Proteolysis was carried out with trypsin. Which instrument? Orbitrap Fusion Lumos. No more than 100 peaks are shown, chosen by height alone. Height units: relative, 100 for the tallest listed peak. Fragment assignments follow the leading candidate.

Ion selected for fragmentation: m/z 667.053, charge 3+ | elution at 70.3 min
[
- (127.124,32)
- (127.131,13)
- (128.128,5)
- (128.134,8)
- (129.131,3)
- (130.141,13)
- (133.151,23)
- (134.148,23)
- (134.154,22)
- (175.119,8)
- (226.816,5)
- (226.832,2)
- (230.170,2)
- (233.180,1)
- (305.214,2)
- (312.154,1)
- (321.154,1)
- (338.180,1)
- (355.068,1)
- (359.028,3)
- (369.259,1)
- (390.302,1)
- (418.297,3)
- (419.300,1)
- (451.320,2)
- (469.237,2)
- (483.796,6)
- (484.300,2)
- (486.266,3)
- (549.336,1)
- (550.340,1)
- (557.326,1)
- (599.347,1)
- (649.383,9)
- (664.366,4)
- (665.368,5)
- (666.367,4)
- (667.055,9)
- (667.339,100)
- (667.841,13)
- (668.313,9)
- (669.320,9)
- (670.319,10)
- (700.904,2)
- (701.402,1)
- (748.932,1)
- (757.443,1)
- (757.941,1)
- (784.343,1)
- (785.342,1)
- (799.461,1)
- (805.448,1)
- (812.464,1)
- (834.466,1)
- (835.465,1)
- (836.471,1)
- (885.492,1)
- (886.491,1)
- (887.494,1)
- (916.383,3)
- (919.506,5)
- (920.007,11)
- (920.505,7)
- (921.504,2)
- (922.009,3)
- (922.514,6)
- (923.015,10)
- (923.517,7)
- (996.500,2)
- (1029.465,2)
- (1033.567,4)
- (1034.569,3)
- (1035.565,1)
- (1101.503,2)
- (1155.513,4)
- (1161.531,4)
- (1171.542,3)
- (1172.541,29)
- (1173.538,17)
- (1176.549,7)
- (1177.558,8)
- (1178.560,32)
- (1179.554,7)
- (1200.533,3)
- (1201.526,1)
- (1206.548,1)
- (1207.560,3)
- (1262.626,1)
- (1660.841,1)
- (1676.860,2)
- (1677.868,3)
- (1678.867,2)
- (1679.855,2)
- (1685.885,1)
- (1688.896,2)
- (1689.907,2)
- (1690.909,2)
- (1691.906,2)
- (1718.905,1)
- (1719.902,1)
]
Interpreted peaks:
127.124	reporter ion
127.131	reporter ion
128.128	reporter ion
128.134	reporter ion
129.131	reporter ion
130.141	reporter ion
133.151	reporter ion
134.148	reporter ion
134.154	reporter ion
175.119	y1
305.214	whole tag
369.259	b1²⁺
469.237	y4-NH3
483.796	b3²⁺
484.300	b3²⁺ iso1
486.266	y4
557.326	b4²⁺
599.347	y5
667.055	precursor³⁺
700.904	b7²⁺
701.402	b7²⁺ iso1
748.932	b8-NH3²⁺
757.443	b8²⁺
757.941	b8²⁺ iso1
799.461	y7
886.491	y8
887.494	y8 iso1
1033.567	y9
1034.569	y9 iso1
1035.565	y9 iso2
1262.626	y11
Candidates:
  [TMTpro]-K[TMTpro]NDFSISLPVDR - good
Chemical formula: C77[13C]14H149N19[15N]4O26 | Theoretical neutral mass: 1998.1395 Da | Backbone bonds with an ion: 7 of 11 | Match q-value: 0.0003 | Observed mass: 1998.137 Da | Residues the ladder does not order: N2-D3, I6-S7, P9-D11